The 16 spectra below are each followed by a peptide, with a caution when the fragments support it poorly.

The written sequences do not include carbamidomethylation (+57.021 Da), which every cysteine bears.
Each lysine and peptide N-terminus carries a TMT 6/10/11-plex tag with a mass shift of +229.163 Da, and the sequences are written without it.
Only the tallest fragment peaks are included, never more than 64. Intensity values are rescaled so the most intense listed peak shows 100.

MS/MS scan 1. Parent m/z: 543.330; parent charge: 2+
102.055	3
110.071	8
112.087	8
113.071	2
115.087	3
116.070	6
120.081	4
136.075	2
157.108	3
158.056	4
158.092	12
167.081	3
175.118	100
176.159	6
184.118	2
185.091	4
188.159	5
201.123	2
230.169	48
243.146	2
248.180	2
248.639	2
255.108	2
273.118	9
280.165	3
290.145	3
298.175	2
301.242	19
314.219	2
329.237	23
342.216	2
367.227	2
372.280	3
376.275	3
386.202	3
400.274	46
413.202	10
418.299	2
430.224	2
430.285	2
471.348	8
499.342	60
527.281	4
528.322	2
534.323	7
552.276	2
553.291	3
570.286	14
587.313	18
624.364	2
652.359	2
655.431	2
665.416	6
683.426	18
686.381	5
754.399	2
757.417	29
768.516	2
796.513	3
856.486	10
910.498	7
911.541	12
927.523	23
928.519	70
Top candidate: VAVPSLDR (prob. 0.90)
Modified residues: only the fixed ones | Backbone bonds with an ion: 6 of 7 | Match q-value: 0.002
Marked peaks: 112.09: imm R-NH3 | 157.11: y1-H2O | 158.09: y1-NH3 | 167.08: PS-H2O internal | 175.12: y1 | 185.09: PS internal | 201.12: SL internal | 230.17: tag ion | 273.12: y2-NH3 | 280.17: PSL-H2O internal | 290.15: y2 | 298.18: PSL internal | 301.24: a1 | 329.24: b1 | 372.28: a2 | 386.20: y3-NH3 | 400.27: b2 | 413.20: PSLD internal | 471.35: a3 | 499.34: b3 | 534.32: precursor-H2O(2+) | 570.29: y5-NH3 | 587.31: y5 | 655.43: a5 | 665.42: b5-H2O | 683.43: b5 | 686.38: y6 | 757.42: y7 | 768.52: a6 | 796.51: b6 | 911.54: b7

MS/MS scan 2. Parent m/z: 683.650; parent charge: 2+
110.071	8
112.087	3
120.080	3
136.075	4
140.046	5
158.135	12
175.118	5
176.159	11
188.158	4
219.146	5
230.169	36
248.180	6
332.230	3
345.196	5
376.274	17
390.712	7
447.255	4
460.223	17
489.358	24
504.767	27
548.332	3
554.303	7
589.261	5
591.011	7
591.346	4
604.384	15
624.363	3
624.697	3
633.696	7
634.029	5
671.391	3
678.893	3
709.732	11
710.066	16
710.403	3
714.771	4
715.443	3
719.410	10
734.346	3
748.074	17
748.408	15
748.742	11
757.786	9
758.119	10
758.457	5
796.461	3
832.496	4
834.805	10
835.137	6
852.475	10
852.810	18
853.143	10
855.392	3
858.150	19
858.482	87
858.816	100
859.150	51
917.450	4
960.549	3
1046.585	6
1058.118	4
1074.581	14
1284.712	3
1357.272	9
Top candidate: no confident match

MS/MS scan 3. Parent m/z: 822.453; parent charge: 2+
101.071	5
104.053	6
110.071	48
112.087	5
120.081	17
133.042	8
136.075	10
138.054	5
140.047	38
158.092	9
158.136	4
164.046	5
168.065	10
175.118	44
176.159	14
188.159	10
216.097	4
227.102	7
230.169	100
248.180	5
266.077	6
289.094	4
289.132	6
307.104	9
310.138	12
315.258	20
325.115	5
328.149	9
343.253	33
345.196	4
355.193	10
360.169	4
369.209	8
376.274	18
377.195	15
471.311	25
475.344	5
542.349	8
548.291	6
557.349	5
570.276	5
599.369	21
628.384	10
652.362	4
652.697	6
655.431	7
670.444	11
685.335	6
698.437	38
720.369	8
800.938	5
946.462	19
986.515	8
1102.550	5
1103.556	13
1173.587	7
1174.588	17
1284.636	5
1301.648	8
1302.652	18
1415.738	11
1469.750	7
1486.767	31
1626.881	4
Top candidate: LQAGVPETIEAMR (prob. 0.99)
Modified residues: only the fixed ones | Backbone bonds with an ion: 8 of 12 | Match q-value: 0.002
Marked peaks: 101.07: imm Q | 104.05: imm M | 112.09: imm R-NH3 | 158.09: y1-NH3 | 175.12: y1 | 230.17: tag ion | 289.13: y2-NH3 | 310.14: PET-H2O internal | 315.26: a1 | 328.15: PET internal | 343.25: b1 | 360.17: y3-NH3 | 377.20: y3 | 471.31: b2 | 542.35: b3 | 570.28: PETIE internal | 599.37: b4 | 670.44: a5 | 698.44: b5 | 720.37: y6 | 946.46: y8 | 1102.55: y10 | 1173.59: y11 | 1301.65: y12

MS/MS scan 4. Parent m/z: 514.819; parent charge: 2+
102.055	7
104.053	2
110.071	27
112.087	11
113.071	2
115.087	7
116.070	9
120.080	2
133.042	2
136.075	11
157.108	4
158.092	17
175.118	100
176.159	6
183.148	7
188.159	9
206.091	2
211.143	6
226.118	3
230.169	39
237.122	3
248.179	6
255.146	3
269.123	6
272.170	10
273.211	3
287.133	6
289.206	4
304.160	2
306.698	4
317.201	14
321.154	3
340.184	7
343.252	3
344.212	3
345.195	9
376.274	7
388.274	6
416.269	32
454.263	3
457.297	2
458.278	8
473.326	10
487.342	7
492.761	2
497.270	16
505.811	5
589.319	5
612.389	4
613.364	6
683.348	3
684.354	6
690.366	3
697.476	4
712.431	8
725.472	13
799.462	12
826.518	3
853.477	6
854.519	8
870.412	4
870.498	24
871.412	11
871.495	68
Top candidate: SVVPLER (prob. 0.45) / anything else (prob. 0.55)
Marked peaks: 102.06: imm E | 112.09: imm R-NH3 | 157.11: y1-H2O | 158.09: y1-NH3 | 175.12: y1 | 230.17: tag ion | 287.13: y2-NH3 | 289.21: a1 | 304.16: y2 | 317.20: b1 | 340.18: PLE internal | 388.27: a2 | 416.27: b2 | 487.34: a3 | 497.27: y4-NH3 | 505.81: precursor-H2O(2+) | 612.39: b4 | 613.36: y5 | 697.48: a5 | 712.43: y6 | 725.47: b5 | 826.52: a6 | 854.52: b6

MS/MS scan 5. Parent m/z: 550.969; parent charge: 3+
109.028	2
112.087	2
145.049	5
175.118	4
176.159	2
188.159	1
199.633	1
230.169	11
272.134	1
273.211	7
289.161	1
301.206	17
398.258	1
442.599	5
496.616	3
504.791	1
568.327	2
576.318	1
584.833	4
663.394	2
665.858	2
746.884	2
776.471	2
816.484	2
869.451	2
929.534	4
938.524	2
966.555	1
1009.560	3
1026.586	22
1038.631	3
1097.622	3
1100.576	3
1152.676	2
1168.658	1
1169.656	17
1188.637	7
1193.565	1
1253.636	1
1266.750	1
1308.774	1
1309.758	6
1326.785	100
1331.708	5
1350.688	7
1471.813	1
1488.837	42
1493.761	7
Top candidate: unknown

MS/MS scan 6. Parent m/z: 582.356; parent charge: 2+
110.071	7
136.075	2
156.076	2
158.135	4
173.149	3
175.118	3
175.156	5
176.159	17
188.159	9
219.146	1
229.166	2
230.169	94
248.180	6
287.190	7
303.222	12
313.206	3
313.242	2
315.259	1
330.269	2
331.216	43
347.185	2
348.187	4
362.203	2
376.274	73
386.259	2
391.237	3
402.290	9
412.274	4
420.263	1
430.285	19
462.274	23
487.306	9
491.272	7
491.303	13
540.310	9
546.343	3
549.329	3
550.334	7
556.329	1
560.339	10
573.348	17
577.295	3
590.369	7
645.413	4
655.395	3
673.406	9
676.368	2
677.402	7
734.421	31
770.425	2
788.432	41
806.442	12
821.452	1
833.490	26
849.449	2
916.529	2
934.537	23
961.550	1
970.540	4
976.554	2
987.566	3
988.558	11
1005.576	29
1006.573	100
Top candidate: TVGSVDK (prob. 0.95)
Modified residues: only the fixed ones | Backbone bonds with an ion: 6 of 6 | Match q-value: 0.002
Marked peaks: 230.17: tag ion | 303.22: a1 | 331.22: b1 | 376.27: y1 | 402.29: a2 | 412.27: b2-H2O | 430.29: b2 | 487.31: b3 | 491.30: y2 | 556.33: b4-H2O | 573.35: precursor-H2O(2+) | 590.37: y3 | 645.41: a5 | 655.40: b5-H2O | 673.41: b5 | 677.40: y4 | 734.42: y5 | 770.43: b6-H2O | 788.43: b6 | 833.49: y6

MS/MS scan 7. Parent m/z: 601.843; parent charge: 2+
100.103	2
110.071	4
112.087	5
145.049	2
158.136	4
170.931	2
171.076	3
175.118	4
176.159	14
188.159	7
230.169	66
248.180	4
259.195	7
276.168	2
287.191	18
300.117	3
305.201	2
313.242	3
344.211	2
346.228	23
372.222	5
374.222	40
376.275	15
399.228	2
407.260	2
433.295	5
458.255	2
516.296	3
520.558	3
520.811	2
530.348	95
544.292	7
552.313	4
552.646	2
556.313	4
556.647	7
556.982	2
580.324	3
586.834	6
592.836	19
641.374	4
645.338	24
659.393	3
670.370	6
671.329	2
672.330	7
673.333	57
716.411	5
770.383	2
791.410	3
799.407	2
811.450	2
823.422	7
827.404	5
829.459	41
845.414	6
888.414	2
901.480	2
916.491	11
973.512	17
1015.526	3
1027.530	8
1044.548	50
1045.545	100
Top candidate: no confident match

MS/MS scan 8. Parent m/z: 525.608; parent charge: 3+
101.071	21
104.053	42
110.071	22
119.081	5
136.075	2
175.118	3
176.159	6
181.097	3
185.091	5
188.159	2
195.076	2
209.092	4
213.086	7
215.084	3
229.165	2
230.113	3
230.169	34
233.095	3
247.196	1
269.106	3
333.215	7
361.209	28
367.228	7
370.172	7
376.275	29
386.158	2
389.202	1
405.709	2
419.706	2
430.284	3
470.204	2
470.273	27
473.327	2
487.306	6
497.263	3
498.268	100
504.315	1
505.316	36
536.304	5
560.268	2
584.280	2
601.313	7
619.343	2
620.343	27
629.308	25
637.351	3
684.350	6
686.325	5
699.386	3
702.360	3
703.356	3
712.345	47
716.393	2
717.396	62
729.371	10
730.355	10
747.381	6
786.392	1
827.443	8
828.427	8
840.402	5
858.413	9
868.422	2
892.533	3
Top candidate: MHMTQPDEK (prob. 0.99)
Modified residues: only the fixed ones | Backbone bonds with an ion: 8 of 8 | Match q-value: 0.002
Marked peaks: 101.07: imm Q | 104.05: imm M | 110.07: imm H | 185.09: PD-CO internal | 213.09: PD internal | 215.08: MT-H2O internal | 230.11: TQ internal | 230.17: tag ion | 233.10: MT internal | 269.11: HM internal | 333.22: a1 | 361.21: b1 | 376.28: y1 | 470.27: a2 | 487.31: y2-H2O | 498.27: b2 | 505.32: y2 | 601.31: a3 | 620.34: y3 | 629.31: b3 | 699.39: y4-H2O | 702.36: a4 | 712.35: b4-H2O | 717.40: y4 | 730.36: b4 | 827.44: y5-H2O | 828.43: y5-NH3 | 840.40: b5-H2O | 858.41: b5

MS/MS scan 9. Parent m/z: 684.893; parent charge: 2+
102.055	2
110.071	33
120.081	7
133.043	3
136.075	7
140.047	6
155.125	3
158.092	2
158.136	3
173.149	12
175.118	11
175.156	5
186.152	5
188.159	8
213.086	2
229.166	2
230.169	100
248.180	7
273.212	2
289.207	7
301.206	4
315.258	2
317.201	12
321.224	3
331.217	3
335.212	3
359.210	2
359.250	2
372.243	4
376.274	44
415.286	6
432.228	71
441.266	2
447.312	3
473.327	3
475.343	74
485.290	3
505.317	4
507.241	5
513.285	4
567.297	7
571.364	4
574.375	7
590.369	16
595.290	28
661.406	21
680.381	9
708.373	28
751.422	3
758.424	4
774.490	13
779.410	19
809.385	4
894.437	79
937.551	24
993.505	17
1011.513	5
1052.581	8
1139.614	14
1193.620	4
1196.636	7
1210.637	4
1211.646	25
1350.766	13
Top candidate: SDTFEIAK (prob. 0.60) / anything else (prob. 0.40)
Marked peaks: 102.06: imm E | 120.08: imm F | 230.17: tag ion | 289.21: a1 | 317.20: b1 | 359.25: y1-NH3 | 376.27: y1 | 432.23: b2 | 447.31: y2 | 809.39: b5 | 937.55: y6 | 993.51: b7 | 1052.58: y7

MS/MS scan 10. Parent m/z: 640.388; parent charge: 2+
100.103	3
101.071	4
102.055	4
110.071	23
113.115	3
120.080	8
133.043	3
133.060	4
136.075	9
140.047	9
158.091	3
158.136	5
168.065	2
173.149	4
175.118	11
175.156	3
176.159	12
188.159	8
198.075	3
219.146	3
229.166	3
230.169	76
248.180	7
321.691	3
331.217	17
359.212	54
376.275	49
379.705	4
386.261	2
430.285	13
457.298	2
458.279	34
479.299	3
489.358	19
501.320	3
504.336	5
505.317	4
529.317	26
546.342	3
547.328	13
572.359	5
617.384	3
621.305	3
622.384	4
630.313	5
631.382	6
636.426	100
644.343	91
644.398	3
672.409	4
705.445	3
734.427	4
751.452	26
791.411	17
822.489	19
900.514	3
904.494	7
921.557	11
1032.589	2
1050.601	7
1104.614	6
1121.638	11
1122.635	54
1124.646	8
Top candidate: EVADFIK (prob. 0.45) / EAVDFIK (prob. 0.30) / anything else (prob. 0.25)
Two adjacent residues could be the other way round.
Marked peaks (top candidate): 102.06: imm E | 120.08: imm F | 230.17: tag ion | 331.22: a1 | 359.21: b1 | 376.28: y1 | 430.29: a2 | 458.28: b2 | 489.36: y2 | 501.32: a3 | 529.32: b3 | 631.38: precursor-H2O(2+) | 636.43: y3 | 644.34: b4 | 734.43: y4-NH3 | 751.45: y4 | 791.41: b5 | 822.49: y5 | 904.49: b6 | 921.56: y6

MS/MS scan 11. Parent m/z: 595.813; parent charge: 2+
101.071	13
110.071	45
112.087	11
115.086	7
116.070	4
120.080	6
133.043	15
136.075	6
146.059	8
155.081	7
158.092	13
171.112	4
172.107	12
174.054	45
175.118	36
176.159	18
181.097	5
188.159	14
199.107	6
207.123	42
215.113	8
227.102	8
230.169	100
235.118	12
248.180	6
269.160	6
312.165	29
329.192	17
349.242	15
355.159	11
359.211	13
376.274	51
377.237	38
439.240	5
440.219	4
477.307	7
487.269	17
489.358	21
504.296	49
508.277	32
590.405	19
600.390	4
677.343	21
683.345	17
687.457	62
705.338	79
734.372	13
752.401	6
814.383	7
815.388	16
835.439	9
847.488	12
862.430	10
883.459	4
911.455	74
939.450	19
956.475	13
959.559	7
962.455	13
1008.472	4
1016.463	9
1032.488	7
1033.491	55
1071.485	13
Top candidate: FMPEQPGR (prob. 0.75) / anything else (prob. 0.25)
Marked peaks: 101.07: imm Q | 112.09: imm R-NH3 | 120.08: imm F | 158.09: y1-NH3 | 175.12: y1 | 215.11: y2-NH3 | 230.17: tag ion | 312.17: y3-NH3 | 329.19: y3 | 349.24: a1 | 377.24: b1 | 439.24: y4-H2O | 440.22: y4-NH3 | 508.28: b2 | 683.35: y6 | 734.37: b4 | 814.38: y7 | 862.43: b5

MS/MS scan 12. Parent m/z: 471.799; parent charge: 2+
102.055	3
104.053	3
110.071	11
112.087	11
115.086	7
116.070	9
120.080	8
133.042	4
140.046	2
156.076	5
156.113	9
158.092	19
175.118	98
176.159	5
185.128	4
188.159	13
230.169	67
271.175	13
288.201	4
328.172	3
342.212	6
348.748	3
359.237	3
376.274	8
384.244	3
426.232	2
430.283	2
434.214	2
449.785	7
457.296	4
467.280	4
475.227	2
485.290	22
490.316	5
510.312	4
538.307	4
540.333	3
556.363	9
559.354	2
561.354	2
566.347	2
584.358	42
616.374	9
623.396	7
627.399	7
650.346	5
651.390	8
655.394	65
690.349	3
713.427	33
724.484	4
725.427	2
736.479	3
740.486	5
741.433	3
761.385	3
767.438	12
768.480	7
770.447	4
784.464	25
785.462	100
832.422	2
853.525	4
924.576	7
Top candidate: PGTVALR (prob. 0.90)
Modified residues: only the fixed ones | Backbone bonds with an ion: 6 of 6 | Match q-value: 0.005
Marked peaks: 112.09: imm R-NH3 | 158.09: y1-NH3 | 175.12: y1 | 185.13: AL internal | 230.17: tag ion | 271.18: y2-NH3 | 288.20: y2 | 342.21: y3-NH3 | 359.24: y3 | 384.24: b2 | 457.30: a3 | 467.28: b3-H2O | 485.29: b3 | 556.36: a4 | 559.35: y5 | 566.35: b4-H2O | 584.36: b4 | 616.37: y6 | 627.40: a5 | 655.39: b5 | 740.49: a6 | 768.48: b6

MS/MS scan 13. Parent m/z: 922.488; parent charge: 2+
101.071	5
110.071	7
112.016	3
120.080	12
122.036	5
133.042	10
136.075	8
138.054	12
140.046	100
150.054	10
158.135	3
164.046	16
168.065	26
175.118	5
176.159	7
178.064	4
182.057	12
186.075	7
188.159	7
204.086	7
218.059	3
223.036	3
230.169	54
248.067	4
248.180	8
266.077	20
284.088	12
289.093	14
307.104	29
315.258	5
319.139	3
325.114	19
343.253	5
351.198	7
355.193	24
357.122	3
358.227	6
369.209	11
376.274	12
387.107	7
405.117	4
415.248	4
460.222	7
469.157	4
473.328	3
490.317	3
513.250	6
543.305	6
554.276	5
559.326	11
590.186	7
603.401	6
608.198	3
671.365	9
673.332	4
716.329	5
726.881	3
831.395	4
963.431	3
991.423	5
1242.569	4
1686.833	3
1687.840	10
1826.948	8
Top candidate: LTDYSSTEDLNK (prob. 0.55) / anything else (prob. 0.45)
Marked peaks: 136.08: imm Y | 230.17: tag ion | 315.26: a1 | 343.25: b1 | 376.27: y1 | 490.32: y2 | 559.33: b3 | 603.40: y3

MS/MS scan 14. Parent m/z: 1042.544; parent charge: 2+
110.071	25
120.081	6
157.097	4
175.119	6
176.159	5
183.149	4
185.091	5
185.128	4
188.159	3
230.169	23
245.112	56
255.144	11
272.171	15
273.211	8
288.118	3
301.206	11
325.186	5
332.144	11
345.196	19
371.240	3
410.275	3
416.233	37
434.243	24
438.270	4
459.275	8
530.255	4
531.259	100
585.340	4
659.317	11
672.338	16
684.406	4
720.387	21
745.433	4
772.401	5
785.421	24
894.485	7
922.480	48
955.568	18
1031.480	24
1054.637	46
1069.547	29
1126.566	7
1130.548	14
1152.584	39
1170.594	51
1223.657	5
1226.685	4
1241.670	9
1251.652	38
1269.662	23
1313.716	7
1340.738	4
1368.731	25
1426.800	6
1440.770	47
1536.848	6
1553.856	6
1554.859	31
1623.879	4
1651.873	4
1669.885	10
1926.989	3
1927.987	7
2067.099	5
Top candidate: DPTELHFTVVALAESPE (prob. 0.98)
Modified residues: only the fixed ones | Backbone bonds with an ion: 12 of 16 | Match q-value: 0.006
Marked peaks: 110.07: imm H | 120.08: imm F | 157.10: SP-CO internal | 185.09: SP internal | 185.13: AL internal | 230.17: tag ion | 245.11: y2 | 288.12: AES internal | 332.14: y3 | 345.20: b1 | 672.34: b4 | 720.39: b11(2+) | 785.42: b5 | 894.49: a6 | 922.48: b6 | 1069.55: b7 | 1152.58: b8-H2O | 1170.59: b8 | 1241.67: a9 | 1251.65: b9-H2O | 1269.66: b9 | 1340.74: a10 | 1368.73: b10 | 1623.88: b13

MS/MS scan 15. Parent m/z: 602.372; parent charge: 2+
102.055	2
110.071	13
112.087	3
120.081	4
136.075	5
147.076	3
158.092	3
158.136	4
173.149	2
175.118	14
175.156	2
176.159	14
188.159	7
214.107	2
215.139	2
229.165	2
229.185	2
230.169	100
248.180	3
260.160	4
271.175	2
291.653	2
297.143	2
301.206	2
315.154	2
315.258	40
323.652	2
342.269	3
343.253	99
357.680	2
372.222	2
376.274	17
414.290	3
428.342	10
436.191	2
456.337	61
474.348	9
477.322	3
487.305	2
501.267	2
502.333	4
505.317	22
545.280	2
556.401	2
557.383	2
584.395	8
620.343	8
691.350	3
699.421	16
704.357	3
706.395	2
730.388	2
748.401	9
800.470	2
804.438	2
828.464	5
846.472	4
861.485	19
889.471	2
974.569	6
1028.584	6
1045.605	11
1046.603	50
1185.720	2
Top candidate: IAAVDEK (prob. 0.50) / anything else (prob. 0.50)
Marked peaks: 102.06: imm E | 230.17: tag ion | 315.26: a1 | 343.25: b1 | 376.27: y1 | 414.29: b2 | 487.31: y2-H2O | 505.32: y2 | 556.40: a4 | 584.40: b4 | 620.34: y3 | 699.42: b5 | 800.47: a6 | 828.46: b6 | 861.49: y6

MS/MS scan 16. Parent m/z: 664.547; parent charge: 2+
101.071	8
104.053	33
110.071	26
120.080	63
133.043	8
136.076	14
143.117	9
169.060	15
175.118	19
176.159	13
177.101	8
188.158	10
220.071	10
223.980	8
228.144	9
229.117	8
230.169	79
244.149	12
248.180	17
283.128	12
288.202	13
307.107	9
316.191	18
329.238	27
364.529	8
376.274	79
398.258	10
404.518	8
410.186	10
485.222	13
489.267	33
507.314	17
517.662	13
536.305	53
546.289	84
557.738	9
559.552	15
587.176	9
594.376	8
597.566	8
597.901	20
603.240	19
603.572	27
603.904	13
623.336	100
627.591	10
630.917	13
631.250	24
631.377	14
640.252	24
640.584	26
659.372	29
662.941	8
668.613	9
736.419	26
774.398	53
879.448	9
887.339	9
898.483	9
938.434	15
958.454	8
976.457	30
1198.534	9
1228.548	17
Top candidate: no confident match

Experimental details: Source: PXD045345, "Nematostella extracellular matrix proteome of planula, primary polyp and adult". Species of origin: Nematostella vectensis. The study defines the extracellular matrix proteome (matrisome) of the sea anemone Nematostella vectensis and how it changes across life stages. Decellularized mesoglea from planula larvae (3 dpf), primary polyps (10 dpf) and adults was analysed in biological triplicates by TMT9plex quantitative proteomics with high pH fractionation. The digest was prepared with trypsin. Analysis was carried out on Q Exactive.